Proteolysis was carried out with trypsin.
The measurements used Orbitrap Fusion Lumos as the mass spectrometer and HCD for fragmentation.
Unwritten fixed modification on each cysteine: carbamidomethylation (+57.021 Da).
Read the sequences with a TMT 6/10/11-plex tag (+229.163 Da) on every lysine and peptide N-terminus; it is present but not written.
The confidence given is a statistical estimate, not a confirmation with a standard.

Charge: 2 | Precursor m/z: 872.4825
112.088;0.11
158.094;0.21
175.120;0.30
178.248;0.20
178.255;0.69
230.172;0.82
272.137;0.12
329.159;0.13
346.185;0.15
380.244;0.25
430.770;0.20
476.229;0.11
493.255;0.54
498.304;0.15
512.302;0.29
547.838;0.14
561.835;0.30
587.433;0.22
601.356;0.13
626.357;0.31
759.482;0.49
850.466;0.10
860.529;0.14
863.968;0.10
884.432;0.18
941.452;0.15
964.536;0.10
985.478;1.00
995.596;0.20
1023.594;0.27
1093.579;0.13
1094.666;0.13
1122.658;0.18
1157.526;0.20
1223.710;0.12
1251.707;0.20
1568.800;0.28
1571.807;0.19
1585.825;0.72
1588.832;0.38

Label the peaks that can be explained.
175.120 → y1
346.185 → y4
493.255 → y5
884.432 → y8
985.478 → y9
1157.526 → y11
587.433 → b1
759.482 → b3
860.529 → b4
1023.594 → b5
1122.658 → b6
561.835 → b6++
1251.707 → b7
626.357 → b7++
158.094 → y1-NH3
272.137 → y3-NH3
329.159 → y4-NH3
476.229 → y5-NH3
995.596 → a5
1094.666 → a6
1223.710 → a7
863.968 → prec-NH3++
112.088 → imm R-NH3
230.172 → tag ion

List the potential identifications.
1. KGDTYVEFGGGR - very high

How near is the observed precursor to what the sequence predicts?
Theory gives m/z 872.4751; the error is then +8.4 ppm.

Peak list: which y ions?
y1, y4, y5, y8, y9 and y11.

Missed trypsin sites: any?
The enzyme failed to cut after K1, giving a count of 1.